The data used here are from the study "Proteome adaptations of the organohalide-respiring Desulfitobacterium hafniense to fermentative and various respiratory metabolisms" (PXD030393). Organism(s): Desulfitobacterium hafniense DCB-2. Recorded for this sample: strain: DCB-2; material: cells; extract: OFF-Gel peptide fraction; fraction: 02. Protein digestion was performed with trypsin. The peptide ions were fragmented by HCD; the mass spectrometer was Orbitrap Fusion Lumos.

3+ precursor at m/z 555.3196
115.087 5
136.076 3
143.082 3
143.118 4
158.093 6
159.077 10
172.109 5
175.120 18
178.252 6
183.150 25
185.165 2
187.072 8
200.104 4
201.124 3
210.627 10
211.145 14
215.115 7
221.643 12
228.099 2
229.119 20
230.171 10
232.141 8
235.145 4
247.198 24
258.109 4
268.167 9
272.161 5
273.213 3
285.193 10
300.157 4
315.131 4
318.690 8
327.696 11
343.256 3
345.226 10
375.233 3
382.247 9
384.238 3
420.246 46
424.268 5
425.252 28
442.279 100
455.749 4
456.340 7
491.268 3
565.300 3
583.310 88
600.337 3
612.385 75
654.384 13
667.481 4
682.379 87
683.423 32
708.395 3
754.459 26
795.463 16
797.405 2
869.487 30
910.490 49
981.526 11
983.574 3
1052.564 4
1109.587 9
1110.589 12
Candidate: [TMT6plex]-W[Trp->Kynurenin]YVIDAAGLPLGR - 90%
Mods: a TMT 6/10/11-plex tag on the N-terminus and oxidation to kynurenine on W1
Formula: C75[13C]4H123N18[15N]O20
Bonds covered: 12 of 12
Protein: Large ribosomal subunit protein uL13 (rplM, B8FW04)
Protein's organism: Desulfitobacterium hafniense
Residues whose order the peaks leave open: none
Assignments:
175.120 y1
232.141 y2
345.226 y3
442.279 y4
221.643 y4²⁺
612.385 y6
683.423 y7
754.459 y8
869.487 y9
420.246 b1
583.310 b2
682.379 b3
795.463 b4
910.490 b5
981.526 b6
1052.564 b7
1109.587 b8
158.093 y1-NH3
215.115 y2-NH3
424.268 y4-H2O
425.252 y4-NH3
565.300 b2-H2O
654.384 a3
115.087 int. AA-CO
143.082 int. AA
159.077 int. DA-CO
183.150 int. LP-CO
187.072 int. DA
200.104 int. AAG
201.124 int. ID-CO
211.145 int. LP
229.119 int. ID
258.109 int. DAA
268.167 int. GLP
300.157 int. IDA
315.131 int. DAAG
136.076 Y immonium
230.171 whole tag
1110.589 b8 iso1